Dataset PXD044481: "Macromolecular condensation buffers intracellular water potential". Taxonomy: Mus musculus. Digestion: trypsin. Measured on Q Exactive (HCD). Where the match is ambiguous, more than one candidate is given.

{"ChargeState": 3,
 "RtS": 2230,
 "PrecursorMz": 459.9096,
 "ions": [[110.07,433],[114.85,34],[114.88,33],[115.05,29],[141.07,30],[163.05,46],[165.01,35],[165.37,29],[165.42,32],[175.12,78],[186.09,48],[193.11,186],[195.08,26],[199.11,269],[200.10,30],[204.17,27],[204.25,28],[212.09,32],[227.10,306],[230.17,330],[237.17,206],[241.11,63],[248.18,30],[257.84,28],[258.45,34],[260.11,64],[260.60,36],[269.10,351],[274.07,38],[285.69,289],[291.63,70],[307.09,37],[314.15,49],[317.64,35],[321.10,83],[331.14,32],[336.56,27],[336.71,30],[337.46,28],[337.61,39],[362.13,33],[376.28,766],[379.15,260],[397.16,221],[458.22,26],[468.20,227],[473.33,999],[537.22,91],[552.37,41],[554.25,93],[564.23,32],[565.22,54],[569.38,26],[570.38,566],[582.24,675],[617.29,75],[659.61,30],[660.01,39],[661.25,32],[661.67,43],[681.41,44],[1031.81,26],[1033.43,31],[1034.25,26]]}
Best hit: HMQANPEPPK[TMT6plex]
Estimated confidence: 99%
Close rivals: none in contention
Modified residues: a TMT 6/10/11-plex tag on K10 | Calculated mass: 1376.7074 Da | Precursor mass error: -0.3 ppm | Bond coverage: 7 of 9 | Protein's organism: Mus musculus | Order not shown by the fragments: H1-M2, P6-E7
Fragment annotation: 110.07 imm H, 186.09 int AN, 199.11 int PE-CO, 200.10 int QA, 227.10 int PE, 230.17 whole tag, 237.17 y2(2+), 241.11 a2, 260.11 int MQ, 269.10 b2, 285.69 y3(2+), 291.63 b5(2+), 314.15 int QAN, 331.14 int MQA, 376.28 y1, 379.15 b3-H2O, 397.16 b3, 468.20 b4, 473.33 y2, 552.37 y3-H2O, 554.25 a5, 564.23 b5-H2O, 565.22 b5-NH3, 570.38 y3, 582.24 b5, 681.41 y4-H2O